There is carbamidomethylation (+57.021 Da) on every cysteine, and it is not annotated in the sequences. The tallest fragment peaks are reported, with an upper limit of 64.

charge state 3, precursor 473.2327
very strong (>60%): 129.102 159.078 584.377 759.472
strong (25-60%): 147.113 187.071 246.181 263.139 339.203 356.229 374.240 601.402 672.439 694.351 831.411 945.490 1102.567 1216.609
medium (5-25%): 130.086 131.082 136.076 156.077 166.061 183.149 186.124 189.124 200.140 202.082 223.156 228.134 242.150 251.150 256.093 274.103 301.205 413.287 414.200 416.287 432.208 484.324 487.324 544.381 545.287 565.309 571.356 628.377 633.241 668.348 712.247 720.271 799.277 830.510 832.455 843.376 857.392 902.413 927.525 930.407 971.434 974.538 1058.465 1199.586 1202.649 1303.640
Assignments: {"147.113": "y1 +K", "246.181": "y2 +V", "374.240": "y3 +Q", "487.324": "y4 +I", "584.377": "y5 +P", "1102.567": "y9", "1216.609": "y10 +N", "1303.640": "y11 +S", "202.082": "b3 +GGS", "129.102": "y1-H2O", "130.086": "y1-NH3", "356.229": "y3-H2O", "1199.586": "y10-NH3"}
Peptide: GGSNCRDSPIQVK
Estimated confidence: 0.99
Modifications: only the fixed ones; Chemical formula: C56H96N20O21S; Calculated mass: 1416.6780 Da; Error: -1.2 ppm; Backbone bonds with an ion: 8 of 12; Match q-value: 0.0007; Organism: Caenorhabditis elegans; Neutral mass: 1416.676 Da; Specificity: one end was not made by the enzyme; Residues the ladder does not order: C5-S8

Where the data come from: Biological source: Caenorhabditis elegans. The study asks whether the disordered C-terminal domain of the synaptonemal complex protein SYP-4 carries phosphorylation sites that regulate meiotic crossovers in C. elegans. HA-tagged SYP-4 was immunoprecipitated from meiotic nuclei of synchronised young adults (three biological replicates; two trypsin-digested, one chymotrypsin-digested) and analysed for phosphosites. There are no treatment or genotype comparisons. Conditions of this sample: strain: syp-4::ha(ie29); gfp::cosa-1(meIs8); genotype: HA-tagged SYP-4, GFP-tagged COSA-1; material: meiotic nuclei from germline; time: young adult (48 hours after L1); medium: peptone-enriched nematode growth medium with E. coli OP50; treatment: bait: anti-HA antibody (SYP-4::HA); extract: anti-HA immunoprecipitation, in-gel digestion. Digestion was done with chymotrypsin.